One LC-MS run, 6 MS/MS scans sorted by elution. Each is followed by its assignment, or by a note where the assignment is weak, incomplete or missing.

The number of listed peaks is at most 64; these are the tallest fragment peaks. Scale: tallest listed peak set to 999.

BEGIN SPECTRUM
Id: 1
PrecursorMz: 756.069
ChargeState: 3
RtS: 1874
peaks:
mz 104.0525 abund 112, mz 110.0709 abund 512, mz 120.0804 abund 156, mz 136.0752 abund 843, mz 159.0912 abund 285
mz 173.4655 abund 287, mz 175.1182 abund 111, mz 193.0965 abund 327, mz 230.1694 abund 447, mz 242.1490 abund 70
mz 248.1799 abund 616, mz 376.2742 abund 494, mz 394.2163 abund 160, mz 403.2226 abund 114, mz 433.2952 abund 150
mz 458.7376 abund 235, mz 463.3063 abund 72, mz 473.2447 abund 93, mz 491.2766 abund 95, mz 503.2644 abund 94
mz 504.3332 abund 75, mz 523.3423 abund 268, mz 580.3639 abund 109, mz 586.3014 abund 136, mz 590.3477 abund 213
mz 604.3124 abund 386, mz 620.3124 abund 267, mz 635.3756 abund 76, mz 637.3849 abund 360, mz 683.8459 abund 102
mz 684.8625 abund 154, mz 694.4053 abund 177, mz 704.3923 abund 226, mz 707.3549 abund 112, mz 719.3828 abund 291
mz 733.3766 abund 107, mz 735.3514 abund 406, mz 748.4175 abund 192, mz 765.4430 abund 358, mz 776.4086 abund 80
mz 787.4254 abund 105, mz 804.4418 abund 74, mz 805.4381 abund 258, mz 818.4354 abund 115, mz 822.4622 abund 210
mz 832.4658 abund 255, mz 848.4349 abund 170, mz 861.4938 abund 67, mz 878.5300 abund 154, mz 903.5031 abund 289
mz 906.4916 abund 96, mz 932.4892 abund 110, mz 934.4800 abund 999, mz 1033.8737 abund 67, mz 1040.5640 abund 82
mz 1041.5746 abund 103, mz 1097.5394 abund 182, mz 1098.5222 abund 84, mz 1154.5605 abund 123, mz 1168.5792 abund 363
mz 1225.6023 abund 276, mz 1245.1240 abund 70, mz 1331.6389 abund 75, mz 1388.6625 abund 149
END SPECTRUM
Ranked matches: unassigned

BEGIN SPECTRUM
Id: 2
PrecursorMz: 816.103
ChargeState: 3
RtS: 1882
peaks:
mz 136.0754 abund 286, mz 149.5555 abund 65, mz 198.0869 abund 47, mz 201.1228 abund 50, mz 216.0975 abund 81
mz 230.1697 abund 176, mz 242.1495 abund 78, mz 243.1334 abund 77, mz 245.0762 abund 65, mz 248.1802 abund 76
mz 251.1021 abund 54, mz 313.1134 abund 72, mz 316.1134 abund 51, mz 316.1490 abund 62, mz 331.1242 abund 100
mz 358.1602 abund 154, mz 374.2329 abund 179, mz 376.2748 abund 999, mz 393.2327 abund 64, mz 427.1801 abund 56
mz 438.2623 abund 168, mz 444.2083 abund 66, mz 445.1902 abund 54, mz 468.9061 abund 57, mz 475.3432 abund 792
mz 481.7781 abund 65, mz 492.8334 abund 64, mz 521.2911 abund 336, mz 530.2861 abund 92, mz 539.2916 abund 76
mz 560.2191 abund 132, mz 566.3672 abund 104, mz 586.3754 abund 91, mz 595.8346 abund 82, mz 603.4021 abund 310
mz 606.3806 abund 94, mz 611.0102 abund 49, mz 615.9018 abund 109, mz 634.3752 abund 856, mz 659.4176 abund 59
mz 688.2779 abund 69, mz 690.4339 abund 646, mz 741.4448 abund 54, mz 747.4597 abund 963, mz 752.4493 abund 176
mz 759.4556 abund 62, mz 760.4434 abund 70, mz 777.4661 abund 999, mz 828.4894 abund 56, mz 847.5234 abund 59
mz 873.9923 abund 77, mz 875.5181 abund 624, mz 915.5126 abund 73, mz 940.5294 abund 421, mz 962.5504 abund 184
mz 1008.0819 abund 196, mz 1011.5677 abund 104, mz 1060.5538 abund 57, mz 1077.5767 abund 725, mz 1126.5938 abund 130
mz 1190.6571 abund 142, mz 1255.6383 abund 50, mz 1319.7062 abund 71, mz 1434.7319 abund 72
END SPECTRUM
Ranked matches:
#1 (+229.16)-YQILQSDLEDAYSSQVK(+229.16) via the M+1 peak	99%
Explained intensity: 83%
Interpreted peaks: 376.2748: y1; 475.3432: y2; 603.4021: y3; 690.4339: y4; 777.4661: y5; 940.5294: y6; 1011.5677: y7; 1126.5938: y8; 1255.6383: y9; 393.2327: b1; 521.2911: b2; 634.3752: b3; 747.4597: b4; 875.5181: b5; 962.5504: b6; 1077.5767: b7; 1190.6571: b8; 1319.7062: b9; 1434.7319: b10; 586.3754: y3-NH3; 759.4556: y5-H2O; 760.4434: y5-NH3; 1060.5538: b7-NH3; 606.3806: a3; 847.5234: a5; 198.0869: int(QS-H2O); 216.0975: int(QS); 242.1495: int(QI); 243.1334: int(LE); 245.0762: int(ED); 251.1021: int(YS); 313.1134: int(QSD-H2O); 316.1134: int(EDA); 316.1490: int(SDL); 331.1242: int(QSD); 358.1602: int(DLE); 444.2083: int(LQSD); 445.1902: int(SDLE); 136.0754: imm. Y; 230.1697: tag ion

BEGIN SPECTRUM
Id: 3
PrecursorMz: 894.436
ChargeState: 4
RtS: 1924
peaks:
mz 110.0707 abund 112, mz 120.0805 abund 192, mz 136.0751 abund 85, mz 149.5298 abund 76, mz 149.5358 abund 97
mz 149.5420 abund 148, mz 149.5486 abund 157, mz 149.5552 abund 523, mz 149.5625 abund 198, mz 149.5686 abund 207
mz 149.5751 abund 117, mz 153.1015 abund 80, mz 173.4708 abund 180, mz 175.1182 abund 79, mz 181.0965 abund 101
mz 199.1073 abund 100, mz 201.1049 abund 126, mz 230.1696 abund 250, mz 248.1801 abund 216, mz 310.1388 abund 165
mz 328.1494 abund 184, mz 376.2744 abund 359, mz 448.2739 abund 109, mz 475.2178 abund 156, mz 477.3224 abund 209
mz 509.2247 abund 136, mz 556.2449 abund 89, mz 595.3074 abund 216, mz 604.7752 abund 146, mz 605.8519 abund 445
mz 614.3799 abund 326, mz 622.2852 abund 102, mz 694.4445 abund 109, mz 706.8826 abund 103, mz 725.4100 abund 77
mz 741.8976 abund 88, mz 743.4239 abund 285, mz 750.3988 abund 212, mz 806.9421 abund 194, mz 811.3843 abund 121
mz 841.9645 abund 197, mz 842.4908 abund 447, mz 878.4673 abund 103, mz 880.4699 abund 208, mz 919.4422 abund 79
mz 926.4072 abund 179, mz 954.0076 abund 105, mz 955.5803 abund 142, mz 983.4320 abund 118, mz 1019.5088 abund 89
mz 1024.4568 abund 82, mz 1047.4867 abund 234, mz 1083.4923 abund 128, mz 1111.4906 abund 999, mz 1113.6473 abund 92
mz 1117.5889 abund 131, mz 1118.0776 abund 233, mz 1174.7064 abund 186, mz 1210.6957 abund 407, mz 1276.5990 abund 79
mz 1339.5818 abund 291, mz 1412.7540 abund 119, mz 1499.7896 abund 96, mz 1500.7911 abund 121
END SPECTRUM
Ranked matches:
#1 (+229.16)-AFM(+15.99)TDDGQPMPTEFFLSSDPSAIVEHTK(+229.16) via the M+2 peak	99%
Explained intensity: 67%
Interpreted peaks: 376.2744: y1; 477.3224: y2; 614.3799: y3; 743.4239: y4; 842.4908: y5; 955.5803: y6; 1113.6473: y8; 1210.6957: y9; 605.8519: y9²⁺; 1412.7540: y11; 706.8826: y11²⁺; 1499.7896: y12; 750.3988: y12²⁺; 806.9421: y13²⁺; 880.4699: y14²⁺; 954.0076: y15²⁺; 1117.5889: y18²⁺; 448.2739: b2; 595.3074: b3; 811.3843: b5; 926.4072: b6; 983.4320: b7; 1111.4906: b8; 1339.5818: b10; 725.4100: y4-H2O; 1047.4867: b8-CH4SO; 1083.4923: a8; 181.0965: int(PT-H2O); 199.1073: int(PT); 310.1388: int(PTE-H2O); 328.1494: int(PTE); 475.2178: int(PTEF); 556.2449: int(PMPTE); 622.2852: int(PTEFF); 110.0707: imm. H; 120.0805: imm. F; 230.1696: tag ion; 1500.7911: y12 13C

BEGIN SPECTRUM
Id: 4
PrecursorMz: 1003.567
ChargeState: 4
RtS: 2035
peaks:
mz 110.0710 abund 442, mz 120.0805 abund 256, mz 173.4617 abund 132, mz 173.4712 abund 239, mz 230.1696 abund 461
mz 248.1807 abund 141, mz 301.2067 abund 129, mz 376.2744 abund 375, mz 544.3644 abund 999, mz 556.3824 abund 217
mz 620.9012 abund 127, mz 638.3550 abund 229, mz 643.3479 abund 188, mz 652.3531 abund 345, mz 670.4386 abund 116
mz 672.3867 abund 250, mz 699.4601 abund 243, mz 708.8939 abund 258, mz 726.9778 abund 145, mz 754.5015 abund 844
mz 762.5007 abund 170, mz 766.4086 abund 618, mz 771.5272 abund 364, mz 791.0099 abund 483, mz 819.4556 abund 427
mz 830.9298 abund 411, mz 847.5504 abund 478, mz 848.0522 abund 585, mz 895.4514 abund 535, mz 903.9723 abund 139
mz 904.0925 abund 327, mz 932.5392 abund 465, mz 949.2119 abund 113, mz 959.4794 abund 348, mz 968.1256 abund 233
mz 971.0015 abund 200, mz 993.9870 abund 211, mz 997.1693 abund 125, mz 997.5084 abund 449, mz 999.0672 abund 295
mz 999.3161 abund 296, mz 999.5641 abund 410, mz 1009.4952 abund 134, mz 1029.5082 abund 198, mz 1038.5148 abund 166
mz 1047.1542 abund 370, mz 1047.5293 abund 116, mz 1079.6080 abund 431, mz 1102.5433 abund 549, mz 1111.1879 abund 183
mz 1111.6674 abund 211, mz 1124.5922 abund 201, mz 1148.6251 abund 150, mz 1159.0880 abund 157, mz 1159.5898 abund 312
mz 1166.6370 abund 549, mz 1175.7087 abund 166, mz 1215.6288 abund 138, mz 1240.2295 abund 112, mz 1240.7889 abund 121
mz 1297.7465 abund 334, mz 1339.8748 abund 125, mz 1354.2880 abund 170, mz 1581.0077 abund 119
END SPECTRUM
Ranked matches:
#1 (+229.16)-AISGNFLFSHLDEEQSAQILGALVEK(+229.16)PIPAK(+229.16) via the M+1 peak	99%
Explained intensity: 85%
Interpreted peaks: 376.2744: y1; 544.3644: y3; 754.5015: y5; 556.3824: y6²⁺; 620.9012: y7²⁺; 1339.8748: y8; 670.4386: y8²⁺; 726.9778: y9²⁺; 762.5007: y10²⁺; 1581.0077: y11; 791.0099: y11²⁺; 847.5504: y12²⁺; 904.0925: y13²⁺; 968.1256: y14²⁺; 1047.1542: y16²⁺; 1111.1879: y17²⁺; 1175.7087: y18²⁺; 1240.2295: y19²⁺; 1297.7465: y20²⁺; 1354.2880: y21²⁺; 301.2067: b1; 672.3867: b5; 819.4556: b6; 932.5392: b7; 1079.6080: b8; 1166.6370: b9; 652.3531: b10²⁺; 708.8939: b11²⁺; 766.4086: b12²⁺; 830.9298: b13²⁺; 895.4514: b14²⁺; 959.4794: b15²⁺; 1038.5148: b17²⁺; 1102.5433: b18²⁺; 1159.0880: b19²⁺; 1215.6288: b20²⁺; 1148.6251: b9-H2O; 643.3479: b10-H2O²⁺; 993.9870: b16-H2O²⁺; 1029.5082: b17-H2O²⁺; 999.0672: precursor-NH3⁴⁺; 699.4601: int(LVEK(+229.16)); 110.0710: imm. H; 120.0805: imm. F; 230.1696: tag ion; 848.0522: y12²⁺ 13C; 999.3161: precursor-NH3⁴⁺ 13C; 999.5641: precursor-NH3⁴⁺ 13C2; 1159.5898: b19²⁺ 13C

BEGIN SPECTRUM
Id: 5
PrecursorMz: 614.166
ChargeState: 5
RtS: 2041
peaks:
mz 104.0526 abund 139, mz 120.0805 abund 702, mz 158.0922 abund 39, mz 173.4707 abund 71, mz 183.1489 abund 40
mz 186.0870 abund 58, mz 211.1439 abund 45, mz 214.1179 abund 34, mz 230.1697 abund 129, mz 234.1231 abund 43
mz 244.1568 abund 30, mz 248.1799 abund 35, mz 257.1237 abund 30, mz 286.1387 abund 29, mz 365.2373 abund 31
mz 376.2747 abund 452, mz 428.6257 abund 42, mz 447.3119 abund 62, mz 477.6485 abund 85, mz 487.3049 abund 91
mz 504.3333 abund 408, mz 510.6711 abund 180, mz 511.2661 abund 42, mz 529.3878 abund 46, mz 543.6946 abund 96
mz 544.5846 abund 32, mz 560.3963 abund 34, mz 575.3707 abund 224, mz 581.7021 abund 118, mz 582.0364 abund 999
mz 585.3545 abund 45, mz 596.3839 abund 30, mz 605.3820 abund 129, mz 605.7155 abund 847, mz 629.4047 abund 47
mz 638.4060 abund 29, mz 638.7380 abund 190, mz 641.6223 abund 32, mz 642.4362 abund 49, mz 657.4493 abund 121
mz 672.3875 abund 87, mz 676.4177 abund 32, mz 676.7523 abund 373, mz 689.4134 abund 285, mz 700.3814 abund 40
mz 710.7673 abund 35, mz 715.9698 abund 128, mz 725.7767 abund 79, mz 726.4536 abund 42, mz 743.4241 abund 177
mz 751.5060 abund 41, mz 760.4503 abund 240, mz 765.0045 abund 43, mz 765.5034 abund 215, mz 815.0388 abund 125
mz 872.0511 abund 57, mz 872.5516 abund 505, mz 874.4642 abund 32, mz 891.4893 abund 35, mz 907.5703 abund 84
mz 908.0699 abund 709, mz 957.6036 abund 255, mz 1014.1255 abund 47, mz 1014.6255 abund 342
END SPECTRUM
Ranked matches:
#1 (+229.16)-K(+229.16)K(+229.16)LPEFVVDAVNFMANAQK(+229.16) via the M+1 peak	99%
Explained intensity: 87%
Interpreted peaks: 376.2747: y1; 504.3333: y2; 575.3707: y3; 689.4134: y4; 760.4503: y5; 891.4893: y6; 529.3878: b3²⁺; 642.4362: b5²⁺; 428.6257: b5³⁺; 715.9698: b6²⁺; 477.6485: b6³⁺; 765.5034: b7²⁺; 510.6711: b7³⁺; 815.0388: b8²⁺; 543.6946: b8³⁺; 872.5516: b9²⁺; 582.0364: b9³⁺; 908.0699: b10²⁺; 605.7155: b10³⁺; 957.6036: b11²⁺; 638.7380: b11³⁺; 1014.6255: b12²⁺; 676.7523: b12³⁺; 725.7767: b13³⁺; 487.3049: y2-NH3; 244.1568: y2-NH3²⁺; 672.3875: y4-NH3; 743.4241: y5-NH3; 874.4642: y6-NH3; 511.2661: y7-NH3²⁺; 158.0922: int(AN-CO); 183.1489: int(LP-CO); 186.0870: int(AN); 211.1439: int(LP); 214.1179: int(VN); 257.1237: int(ANA); 286.1387: int(VDA); 104.0526: imm. M; 120.0805: imm. F; 230.1697: tag ion

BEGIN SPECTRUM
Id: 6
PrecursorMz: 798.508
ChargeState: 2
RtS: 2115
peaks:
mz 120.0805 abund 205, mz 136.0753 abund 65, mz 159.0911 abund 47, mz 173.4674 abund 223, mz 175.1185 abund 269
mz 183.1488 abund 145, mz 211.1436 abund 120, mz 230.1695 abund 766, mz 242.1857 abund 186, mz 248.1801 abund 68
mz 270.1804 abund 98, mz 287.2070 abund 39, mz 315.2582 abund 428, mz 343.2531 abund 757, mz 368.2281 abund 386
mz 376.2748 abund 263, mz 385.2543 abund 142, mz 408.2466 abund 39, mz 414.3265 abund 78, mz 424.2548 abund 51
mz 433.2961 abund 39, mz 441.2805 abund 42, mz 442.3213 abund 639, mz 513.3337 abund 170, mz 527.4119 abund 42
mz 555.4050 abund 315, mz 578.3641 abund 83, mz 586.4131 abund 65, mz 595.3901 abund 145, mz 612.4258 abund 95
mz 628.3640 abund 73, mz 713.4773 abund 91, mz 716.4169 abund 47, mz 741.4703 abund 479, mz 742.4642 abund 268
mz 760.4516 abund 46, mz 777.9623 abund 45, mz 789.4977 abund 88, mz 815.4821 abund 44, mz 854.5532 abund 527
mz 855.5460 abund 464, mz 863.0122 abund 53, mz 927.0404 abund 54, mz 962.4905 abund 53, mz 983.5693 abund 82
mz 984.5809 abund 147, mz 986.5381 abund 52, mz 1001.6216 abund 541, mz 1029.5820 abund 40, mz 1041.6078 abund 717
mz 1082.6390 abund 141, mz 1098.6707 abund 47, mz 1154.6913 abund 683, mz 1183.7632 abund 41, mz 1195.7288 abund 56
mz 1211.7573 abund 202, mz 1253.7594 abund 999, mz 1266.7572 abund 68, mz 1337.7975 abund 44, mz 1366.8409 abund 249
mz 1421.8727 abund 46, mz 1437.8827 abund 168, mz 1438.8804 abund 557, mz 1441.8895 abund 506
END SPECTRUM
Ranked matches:
#1 (+229.16)-IVLGELFPLPIR	40%
#2 (+229.16)-ILVGELFPLPIR	35%
Interpreted peaks, assuming the first: 175.1185: y1; 385.2543: y3; 595.3901: y5; 742.4642: y6; 855.5460: y7; 984.5809: y8; 1041.6078: y9; 1154.6913: y10; 1253.7594: y11; 343.2531: b1; 442.3213: b2; 555.4050: b3; 612.4258: b4; 741.4703: b5; 854.5532: b6; 1001.6216: b7; 1098.6707: b8; 1211.7573: b9; 368.2281: y3-NH3; 578.3641: y5-NH3; 315.2582: a1; 414.3265: a2; 527.4119: a3; 713.4773: a5; 1183.7632: a9; 789.4977: precursor-H2O²⁺; 183.1488: int(PL-CO); 211.1436: int(PL); 270.1804: int(VLG); 120.0805: imm. F; 230.1695: tag ion

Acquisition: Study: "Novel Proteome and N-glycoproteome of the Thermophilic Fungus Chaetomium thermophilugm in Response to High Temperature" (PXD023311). Sample: Thermochaetoides thermophila. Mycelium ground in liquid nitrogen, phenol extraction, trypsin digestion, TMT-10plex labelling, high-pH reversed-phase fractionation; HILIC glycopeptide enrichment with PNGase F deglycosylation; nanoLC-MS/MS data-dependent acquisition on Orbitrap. Recorded for this sample: strain: CGMCC 3.17990; material: mycelium; medium: CCM medium; time: 3 days growth; temperature: 30, 50 and 55 °C mixed in one TMT set; fraction: 16. Digestion of the proteins employed trypsin. The mass spectrometer used was Q Exactive Plus, with HCD as the fragmentation method.